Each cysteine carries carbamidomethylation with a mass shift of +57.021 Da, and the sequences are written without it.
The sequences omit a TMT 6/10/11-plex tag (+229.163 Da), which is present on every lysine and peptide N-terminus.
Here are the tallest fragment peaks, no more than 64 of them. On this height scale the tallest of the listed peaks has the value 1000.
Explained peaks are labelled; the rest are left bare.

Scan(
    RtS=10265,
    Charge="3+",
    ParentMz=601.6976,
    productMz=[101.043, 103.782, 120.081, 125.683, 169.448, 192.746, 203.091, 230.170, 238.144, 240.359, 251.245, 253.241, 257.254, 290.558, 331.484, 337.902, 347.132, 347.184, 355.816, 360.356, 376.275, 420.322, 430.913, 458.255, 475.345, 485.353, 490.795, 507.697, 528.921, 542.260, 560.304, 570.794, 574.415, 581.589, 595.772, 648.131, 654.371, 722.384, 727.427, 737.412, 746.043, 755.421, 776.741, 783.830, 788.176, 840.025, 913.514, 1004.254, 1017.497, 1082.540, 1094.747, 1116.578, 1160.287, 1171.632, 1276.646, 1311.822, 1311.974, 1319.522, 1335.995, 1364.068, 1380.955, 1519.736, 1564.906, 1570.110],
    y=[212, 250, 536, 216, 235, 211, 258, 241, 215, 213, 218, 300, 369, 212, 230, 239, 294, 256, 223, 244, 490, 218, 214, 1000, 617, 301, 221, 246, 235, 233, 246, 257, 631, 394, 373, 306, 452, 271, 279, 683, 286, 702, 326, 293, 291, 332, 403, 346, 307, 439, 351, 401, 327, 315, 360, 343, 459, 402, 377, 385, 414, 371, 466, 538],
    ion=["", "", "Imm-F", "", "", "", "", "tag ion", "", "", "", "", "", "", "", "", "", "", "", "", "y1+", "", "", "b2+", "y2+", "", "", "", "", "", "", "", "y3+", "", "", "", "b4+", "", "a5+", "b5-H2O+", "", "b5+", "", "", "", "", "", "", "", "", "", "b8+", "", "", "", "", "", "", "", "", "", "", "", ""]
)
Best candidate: NNPVTFVDIVVK, almost certain
Calculated mass: 1802.0708 Da | Precursor mass error: +0.1 ppm | Backbone bonds with an ion: 7 of 11 | Precursor neutral mass: 1802.071 Da | Order not shown by the fragments: N1-N2, P3-V4, F6-D8

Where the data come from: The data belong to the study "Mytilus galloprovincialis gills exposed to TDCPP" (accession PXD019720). Taxonomy: Mytilus galloprovincialis. For digestion, trypsin was used. Instrument = LTQ Orbitrap Elite.